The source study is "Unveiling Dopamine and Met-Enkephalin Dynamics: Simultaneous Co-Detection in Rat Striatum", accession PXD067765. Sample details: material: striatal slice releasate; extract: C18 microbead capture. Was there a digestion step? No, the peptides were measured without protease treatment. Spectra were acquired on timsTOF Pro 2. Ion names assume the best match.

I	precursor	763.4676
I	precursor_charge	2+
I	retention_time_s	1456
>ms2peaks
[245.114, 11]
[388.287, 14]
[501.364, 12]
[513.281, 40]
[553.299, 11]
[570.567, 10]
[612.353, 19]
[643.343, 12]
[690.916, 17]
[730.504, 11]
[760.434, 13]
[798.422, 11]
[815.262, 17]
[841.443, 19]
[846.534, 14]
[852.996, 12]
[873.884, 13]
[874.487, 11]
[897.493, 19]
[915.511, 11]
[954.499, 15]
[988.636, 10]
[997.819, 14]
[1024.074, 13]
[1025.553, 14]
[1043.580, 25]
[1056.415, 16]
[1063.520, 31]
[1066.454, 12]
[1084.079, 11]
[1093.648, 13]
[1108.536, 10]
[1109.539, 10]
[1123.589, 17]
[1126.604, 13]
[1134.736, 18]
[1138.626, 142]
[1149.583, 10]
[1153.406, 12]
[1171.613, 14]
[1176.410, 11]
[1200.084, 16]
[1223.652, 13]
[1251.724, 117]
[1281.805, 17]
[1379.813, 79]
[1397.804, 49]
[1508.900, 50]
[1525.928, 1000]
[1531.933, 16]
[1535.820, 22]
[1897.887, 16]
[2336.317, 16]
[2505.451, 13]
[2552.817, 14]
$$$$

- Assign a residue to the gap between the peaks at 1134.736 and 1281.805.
  The interval measures 147.069 and matches phenylalanine (F), residue mass 147.068.

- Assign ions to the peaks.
  y3 (388.287), y4 (501.364), y9 (1134.736), y10 (1281.805), b6 (760.434), b7 (897.493), b8 (1025.553), b8++ (513.281), b9 (1138.626), b10 (1251.724), b11 (1379.813), precursor (1525.928)

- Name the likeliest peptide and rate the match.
  PFFIVRHQLLKK
Match confidence: 0.99

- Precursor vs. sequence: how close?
  The m/z should be 763.4719 in theory, so the error is -5.7 ppm.

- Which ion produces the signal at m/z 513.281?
  m/z 513.281 corresponds to b8++, i.e. the first 8 residues (PFFIVRHQ), charge 2+.

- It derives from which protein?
  Cytochrome c oxidase subunit 7C, mitochondrial (Cox7c, P80432), residues 52 to 63 (other genes whose proteins hold it: 2).

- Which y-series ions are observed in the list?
  y3, y4, y9 and y10.